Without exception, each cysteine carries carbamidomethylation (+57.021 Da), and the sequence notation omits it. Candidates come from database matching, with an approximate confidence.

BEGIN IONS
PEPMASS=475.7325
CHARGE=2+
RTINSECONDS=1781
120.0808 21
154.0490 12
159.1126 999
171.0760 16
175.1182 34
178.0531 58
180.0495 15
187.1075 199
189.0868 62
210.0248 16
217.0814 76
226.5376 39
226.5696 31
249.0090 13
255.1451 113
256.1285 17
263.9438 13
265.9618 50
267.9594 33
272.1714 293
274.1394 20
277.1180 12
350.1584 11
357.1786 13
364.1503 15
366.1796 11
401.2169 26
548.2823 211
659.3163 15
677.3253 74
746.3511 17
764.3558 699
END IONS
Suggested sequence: SVSEFEPR
ID confidence: confident
PTMs: none
Formula: C41H63N11O15
Calculated mass: 949.4505 Da
Explained intensity: 90%
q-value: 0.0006
Neutral mass: 949.450 Da
Matched peaks: 175.1182 (y1), 272.1714 (y2), 401.2169 (y3), 548.2823 (y4), 677.3253 (y5), 764.3558 (y6), 187.1075 (b2), 274.1394 (b3), 255.1451 (y2-NH3), 659.3163 (y5-H2O), 746.3511 (y6-H2O), 256.1285 (b3-H2O), 159.1126 (a2), 189.0868 (int(SE-CO)), 217.0814 (int(SE)), 277.1180 (int(EF)), 364.1503 (int(SEF)), 120.0808 (imm. F)

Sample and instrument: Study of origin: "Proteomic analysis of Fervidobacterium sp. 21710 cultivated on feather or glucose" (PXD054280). Sample details: organism: Fervidobacterium sp; strain: DSM 21710; genome: CP126500. Enzymatic digestion was performed using trypsin. Spectra were acquired on Orbitrap Exploris 480.